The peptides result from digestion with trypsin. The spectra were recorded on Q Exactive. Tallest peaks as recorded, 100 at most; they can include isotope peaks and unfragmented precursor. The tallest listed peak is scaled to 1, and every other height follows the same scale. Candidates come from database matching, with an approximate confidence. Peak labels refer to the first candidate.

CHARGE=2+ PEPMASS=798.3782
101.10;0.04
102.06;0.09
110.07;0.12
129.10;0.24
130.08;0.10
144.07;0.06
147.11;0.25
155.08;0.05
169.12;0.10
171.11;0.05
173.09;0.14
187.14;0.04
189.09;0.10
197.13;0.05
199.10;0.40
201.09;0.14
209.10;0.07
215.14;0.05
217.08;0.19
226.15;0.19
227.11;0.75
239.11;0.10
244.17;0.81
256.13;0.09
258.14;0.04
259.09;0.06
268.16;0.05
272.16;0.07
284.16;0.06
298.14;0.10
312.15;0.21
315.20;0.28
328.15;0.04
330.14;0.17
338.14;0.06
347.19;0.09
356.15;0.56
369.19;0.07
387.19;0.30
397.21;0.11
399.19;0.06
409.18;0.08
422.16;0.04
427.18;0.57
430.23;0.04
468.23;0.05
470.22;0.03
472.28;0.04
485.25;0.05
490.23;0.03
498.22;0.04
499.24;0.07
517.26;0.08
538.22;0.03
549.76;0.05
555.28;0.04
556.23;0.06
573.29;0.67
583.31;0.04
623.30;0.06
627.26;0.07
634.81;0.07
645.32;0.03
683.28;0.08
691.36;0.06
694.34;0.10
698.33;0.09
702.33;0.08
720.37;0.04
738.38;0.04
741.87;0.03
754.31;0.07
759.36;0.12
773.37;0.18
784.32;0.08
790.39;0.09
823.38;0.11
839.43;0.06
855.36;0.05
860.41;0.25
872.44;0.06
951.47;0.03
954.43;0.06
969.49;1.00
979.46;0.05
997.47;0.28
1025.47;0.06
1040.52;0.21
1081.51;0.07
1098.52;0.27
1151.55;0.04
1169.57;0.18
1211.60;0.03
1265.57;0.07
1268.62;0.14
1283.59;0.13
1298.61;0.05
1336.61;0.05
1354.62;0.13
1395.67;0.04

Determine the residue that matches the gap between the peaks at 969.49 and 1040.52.
The gap equals 71.03 and corresponds to alanine (A), which has a residue mass of 71.04.

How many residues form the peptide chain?
Its length is 15 residues.

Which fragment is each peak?
ion	m/z
y1 +K	147.11
y3 +AE	347.19
y5 +PE	573.29
y6 +E	702.33
y7 +A	773.37
y7^2	387.19
y8 +V	872.44
y9 +P	969.49
y9^2	485.25
y10 +A	1040.52
y11 +E	1169.57
y12 +E	1298.61
y13 +P	1395.67
y13^2	698.33
b2 +AE	201.09
b3 +P	298.14
b4 +E	427.18
b6 +EA	627.26
b8 +PV	823.38
y1-H2O	129.10
y2-H2O	258.14
y5-H2O	555.28
y9-H2O	951.47
y11-H2O	1151.55
b5-H2O	538.22
a2	173.09
a4	399.19
int. APV	268.16
int. EPE-H2O	338.14
int. EPE	356.15
int. EAPV	397.21
int. PEEAPV	623.30
imm. E	102.06

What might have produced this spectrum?
AEPEEAPVAEPEAEK
Estimated confidence: secure
Runners-up: none found